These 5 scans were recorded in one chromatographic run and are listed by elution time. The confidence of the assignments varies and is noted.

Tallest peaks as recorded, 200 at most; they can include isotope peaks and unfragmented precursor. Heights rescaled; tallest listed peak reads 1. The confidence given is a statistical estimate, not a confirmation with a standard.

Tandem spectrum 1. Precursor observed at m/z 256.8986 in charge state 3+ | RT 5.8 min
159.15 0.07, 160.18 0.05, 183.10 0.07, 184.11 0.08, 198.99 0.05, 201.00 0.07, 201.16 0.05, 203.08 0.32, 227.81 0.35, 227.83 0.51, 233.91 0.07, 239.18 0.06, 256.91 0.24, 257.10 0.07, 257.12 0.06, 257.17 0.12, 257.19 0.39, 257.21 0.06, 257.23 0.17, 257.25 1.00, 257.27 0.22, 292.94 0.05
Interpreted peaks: no assignments
Matches: no confident match

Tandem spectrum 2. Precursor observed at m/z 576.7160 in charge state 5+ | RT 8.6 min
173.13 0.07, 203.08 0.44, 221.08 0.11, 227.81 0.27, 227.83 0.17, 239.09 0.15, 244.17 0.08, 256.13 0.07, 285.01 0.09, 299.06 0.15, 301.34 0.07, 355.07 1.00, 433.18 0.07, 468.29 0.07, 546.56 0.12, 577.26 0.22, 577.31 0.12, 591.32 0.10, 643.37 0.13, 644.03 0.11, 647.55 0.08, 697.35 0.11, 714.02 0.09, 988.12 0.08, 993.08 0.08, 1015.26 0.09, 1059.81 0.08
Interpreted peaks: no assignments
Matches: unassigned

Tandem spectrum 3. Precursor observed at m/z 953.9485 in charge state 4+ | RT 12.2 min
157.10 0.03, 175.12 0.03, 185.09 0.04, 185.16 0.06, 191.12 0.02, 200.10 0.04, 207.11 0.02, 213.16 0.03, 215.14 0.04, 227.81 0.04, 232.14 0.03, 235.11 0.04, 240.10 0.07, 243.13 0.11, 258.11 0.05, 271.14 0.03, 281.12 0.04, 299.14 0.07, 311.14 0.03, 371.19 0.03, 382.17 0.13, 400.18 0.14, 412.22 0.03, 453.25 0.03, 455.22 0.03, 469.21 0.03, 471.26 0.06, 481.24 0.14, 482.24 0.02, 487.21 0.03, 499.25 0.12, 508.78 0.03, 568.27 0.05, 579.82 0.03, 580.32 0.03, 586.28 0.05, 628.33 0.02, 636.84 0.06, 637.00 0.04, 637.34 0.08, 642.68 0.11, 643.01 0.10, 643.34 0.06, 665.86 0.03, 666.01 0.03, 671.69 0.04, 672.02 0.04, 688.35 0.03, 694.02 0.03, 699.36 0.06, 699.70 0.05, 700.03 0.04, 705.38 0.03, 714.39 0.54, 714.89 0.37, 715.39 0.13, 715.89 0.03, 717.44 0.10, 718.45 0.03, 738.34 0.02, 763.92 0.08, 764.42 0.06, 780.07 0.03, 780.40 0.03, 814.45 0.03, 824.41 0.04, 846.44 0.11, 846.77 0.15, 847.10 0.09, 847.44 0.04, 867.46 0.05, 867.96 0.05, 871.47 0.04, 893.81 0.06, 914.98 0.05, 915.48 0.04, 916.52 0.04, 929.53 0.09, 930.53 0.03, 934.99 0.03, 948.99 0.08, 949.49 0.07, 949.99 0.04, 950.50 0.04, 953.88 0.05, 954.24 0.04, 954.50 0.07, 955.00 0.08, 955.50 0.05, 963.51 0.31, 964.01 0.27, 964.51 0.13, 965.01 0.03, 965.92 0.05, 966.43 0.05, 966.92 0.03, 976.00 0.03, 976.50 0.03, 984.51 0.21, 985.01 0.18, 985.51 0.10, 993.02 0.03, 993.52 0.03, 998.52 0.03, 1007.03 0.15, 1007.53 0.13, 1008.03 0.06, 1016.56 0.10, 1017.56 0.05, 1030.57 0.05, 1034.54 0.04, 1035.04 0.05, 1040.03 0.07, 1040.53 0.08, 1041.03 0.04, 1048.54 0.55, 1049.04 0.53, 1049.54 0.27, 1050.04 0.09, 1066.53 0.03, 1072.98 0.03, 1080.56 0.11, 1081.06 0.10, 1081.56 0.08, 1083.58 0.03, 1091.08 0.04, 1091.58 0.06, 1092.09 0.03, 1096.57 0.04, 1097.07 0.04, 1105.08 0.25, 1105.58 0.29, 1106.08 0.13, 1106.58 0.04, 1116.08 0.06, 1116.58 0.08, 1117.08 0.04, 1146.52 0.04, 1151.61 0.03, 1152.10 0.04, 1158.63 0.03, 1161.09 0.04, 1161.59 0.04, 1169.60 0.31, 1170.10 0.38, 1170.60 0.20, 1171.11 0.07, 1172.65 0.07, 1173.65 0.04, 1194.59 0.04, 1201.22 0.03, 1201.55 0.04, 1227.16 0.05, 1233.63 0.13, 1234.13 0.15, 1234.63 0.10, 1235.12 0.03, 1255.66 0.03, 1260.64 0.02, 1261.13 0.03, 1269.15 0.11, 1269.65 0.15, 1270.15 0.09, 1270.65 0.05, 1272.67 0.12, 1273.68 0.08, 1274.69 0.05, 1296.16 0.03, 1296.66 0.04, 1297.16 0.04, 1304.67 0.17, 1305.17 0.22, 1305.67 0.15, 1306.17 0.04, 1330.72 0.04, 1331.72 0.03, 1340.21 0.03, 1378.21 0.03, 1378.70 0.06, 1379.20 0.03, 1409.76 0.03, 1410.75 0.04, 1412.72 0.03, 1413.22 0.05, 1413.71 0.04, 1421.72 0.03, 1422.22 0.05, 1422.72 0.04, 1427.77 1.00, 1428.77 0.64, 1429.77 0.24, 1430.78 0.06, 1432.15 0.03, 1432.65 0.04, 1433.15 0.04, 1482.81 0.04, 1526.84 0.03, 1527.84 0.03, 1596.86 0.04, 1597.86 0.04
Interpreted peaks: no assignments
Matches: no peptide assigned

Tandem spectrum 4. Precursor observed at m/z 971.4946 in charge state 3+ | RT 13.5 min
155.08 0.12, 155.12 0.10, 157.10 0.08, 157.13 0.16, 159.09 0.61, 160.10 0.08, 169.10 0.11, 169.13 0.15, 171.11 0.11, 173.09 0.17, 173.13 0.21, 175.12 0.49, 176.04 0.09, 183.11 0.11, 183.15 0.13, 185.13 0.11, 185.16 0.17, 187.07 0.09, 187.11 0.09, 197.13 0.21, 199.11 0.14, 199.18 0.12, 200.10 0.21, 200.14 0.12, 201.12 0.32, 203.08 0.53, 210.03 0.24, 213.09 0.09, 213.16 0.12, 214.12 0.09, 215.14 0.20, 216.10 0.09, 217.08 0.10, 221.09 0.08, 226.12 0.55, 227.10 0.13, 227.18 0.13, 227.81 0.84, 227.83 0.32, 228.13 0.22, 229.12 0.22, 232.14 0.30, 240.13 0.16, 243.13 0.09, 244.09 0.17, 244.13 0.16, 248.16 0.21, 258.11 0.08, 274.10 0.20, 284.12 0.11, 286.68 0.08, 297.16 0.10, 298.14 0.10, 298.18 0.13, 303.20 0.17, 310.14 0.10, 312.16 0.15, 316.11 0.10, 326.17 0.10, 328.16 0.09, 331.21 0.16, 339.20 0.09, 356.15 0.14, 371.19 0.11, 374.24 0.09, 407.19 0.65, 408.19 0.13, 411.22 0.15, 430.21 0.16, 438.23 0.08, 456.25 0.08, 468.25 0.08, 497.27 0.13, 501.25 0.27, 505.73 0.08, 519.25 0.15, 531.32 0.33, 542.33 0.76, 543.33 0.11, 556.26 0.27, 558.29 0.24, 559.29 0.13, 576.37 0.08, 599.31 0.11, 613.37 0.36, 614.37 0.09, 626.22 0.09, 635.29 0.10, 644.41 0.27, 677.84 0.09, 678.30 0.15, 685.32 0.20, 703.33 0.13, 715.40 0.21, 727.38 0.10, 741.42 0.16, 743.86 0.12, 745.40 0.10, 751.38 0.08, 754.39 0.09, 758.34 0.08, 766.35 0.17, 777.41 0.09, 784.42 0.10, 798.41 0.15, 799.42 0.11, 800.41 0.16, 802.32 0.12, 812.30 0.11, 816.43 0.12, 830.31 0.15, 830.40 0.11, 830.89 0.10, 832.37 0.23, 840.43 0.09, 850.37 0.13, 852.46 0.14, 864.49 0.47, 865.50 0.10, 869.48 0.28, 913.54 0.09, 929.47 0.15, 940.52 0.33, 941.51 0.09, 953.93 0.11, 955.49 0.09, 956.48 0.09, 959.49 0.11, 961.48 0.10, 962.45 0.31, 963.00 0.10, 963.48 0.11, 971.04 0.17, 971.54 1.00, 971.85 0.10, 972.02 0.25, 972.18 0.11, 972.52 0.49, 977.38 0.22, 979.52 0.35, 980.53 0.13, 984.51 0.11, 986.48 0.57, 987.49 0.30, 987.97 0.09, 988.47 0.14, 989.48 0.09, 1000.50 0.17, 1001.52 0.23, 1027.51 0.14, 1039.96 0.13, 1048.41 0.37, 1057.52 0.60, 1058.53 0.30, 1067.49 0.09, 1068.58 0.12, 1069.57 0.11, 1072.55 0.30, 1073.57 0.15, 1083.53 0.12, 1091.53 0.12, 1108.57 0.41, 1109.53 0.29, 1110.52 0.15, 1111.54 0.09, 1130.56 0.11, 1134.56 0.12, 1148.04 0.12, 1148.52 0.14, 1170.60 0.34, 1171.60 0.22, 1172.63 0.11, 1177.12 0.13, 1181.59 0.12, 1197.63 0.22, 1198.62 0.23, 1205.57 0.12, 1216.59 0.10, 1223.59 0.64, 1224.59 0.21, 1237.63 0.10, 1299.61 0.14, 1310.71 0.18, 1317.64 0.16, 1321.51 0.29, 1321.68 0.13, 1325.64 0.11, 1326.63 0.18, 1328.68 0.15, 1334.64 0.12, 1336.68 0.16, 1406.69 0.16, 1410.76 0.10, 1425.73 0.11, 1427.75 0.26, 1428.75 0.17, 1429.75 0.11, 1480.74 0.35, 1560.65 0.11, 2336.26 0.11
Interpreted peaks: 175.12: y1 +R; 800.41: y8; 929.47: y9 +E; 1216.59: y12 +TGE; 963.48: y18^2; 185.13: b2 +AL; 371.19: b4 +AD; 599.31: b6 +DL; 784.42: b14^2; 840.43: b15-NH3^2; 1091.53: b20-H2O^2; 157.13: a2
Matches:
1. ALADDLKPYLRPVDETGEESGPGDLVR, toss-up
2. VEGWEAYHASTLVGLRTEHAVGARFR, long shot
Another sequence also explains some of the peaks.
Probable second peptide in the scan: EFHDDWFATGDLGSLDEDGYLSIVGR (3+), giving 232.14: y2; 331.21: y3; 531.32: y5; 644.41: y6; 830.31: b6; 864.49: y8; 977.38: b7; 979.52: y9; 1048.41: b8; 1108.57: y10; 1223.59: y11; 1321.51: b11; 1336.68: y12; 1480.74: y14

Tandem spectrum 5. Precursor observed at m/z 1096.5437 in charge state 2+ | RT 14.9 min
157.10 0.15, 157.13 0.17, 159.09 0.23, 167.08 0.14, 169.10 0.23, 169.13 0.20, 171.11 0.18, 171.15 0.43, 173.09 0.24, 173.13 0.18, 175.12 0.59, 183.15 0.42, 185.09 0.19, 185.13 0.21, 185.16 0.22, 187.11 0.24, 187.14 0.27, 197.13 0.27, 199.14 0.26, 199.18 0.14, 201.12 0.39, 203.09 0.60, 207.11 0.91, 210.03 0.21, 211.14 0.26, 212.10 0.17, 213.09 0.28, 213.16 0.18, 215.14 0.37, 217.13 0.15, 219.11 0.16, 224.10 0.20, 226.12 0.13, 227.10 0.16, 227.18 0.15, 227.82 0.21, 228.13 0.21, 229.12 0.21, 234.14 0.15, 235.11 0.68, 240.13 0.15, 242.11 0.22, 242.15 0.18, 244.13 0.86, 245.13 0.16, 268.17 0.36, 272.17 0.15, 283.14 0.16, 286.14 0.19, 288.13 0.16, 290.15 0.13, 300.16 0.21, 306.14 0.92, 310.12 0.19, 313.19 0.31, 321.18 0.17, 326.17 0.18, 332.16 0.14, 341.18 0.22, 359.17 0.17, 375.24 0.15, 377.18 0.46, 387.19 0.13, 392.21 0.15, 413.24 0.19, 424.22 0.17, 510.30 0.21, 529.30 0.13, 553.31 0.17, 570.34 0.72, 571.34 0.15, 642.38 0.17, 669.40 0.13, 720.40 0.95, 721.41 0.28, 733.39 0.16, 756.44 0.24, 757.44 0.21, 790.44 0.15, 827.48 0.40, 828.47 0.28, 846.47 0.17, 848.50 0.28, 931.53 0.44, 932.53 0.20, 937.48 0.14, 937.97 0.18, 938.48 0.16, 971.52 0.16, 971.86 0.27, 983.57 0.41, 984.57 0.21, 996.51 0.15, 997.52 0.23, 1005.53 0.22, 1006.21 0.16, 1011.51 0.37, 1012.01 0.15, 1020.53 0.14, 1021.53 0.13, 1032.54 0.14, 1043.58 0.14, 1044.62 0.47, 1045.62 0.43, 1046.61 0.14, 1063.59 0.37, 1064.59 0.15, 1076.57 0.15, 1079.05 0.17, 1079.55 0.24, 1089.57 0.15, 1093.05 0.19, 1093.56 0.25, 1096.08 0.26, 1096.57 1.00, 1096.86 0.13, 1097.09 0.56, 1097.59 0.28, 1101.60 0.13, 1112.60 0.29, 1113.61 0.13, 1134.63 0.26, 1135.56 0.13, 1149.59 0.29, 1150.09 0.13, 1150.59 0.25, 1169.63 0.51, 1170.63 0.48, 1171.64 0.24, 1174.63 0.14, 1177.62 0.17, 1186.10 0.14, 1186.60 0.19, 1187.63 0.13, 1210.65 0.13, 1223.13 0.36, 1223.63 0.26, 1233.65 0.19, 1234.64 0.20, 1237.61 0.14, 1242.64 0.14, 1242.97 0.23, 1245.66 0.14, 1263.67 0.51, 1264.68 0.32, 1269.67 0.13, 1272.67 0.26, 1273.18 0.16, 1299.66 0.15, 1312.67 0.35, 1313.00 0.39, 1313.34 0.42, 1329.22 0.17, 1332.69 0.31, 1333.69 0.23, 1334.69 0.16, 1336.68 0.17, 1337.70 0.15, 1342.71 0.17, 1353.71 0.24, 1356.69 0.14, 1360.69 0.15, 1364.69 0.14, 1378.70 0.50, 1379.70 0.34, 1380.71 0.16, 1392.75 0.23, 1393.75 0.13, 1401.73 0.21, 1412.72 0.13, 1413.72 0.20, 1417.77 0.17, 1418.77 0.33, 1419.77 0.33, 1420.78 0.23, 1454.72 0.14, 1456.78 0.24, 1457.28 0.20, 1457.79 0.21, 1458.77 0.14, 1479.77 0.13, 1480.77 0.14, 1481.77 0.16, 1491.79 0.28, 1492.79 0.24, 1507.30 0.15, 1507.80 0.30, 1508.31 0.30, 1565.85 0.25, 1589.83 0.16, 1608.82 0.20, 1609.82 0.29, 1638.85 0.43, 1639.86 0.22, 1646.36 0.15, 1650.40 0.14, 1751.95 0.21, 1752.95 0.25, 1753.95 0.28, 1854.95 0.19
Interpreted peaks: no assignments
Matches: none found

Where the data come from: Sample conditions: material: bacterial colonies isolated from retail chicken meat; medium: selective agar, microaerobic, 37 °C; extract: whole-cell lysate, in-gel trypsin digest. Peptides were generated by digestion with trypsin. The mass spectrometer used for acquisition was Orbitrap Exploris 240.